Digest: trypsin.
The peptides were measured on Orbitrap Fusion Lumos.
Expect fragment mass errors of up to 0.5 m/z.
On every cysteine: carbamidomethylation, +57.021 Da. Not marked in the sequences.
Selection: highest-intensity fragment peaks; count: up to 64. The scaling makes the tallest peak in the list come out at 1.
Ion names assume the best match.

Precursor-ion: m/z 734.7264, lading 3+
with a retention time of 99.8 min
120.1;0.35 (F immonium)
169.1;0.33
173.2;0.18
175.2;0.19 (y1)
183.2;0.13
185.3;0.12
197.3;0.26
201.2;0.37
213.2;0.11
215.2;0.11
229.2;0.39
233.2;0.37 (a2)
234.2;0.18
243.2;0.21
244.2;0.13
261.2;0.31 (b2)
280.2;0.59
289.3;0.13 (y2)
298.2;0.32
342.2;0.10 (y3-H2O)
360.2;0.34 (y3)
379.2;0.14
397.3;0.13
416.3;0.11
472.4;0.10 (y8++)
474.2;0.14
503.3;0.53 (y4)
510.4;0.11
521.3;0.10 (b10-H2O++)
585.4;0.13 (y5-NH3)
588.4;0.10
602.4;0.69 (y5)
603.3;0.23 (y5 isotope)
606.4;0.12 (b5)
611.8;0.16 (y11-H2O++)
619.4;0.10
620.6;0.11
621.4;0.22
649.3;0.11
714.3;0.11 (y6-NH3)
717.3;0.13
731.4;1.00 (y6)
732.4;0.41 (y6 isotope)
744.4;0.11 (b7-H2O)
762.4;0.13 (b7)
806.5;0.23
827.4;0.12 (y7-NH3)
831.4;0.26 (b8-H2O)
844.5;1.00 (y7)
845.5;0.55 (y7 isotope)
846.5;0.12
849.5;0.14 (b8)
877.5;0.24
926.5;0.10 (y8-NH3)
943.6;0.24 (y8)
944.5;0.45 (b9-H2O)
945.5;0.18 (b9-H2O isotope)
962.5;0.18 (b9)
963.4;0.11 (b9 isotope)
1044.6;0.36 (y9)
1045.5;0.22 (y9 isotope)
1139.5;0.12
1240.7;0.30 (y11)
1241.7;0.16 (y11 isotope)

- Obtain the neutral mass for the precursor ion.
  Applying (m/z − 1.00728) × 3 yields 2201.157 Da.

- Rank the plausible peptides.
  {"IFTEDGVSIPVTVIEVE(me)ANR": "90%"}

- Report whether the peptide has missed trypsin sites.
  It has none.

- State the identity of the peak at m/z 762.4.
  The peak at m/z 762.4 is assigned to b7, which represents the first 7 residues (IFTEDGV), charge 1+.

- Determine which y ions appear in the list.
  y1, y2, y3, y4, y5, y6, y7, y8, y9 and y11.

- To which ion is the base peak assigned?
  The peak at m/z 844.5 belongs to y7, i.e. the last 7 residues (IEVEANR), charge 1+.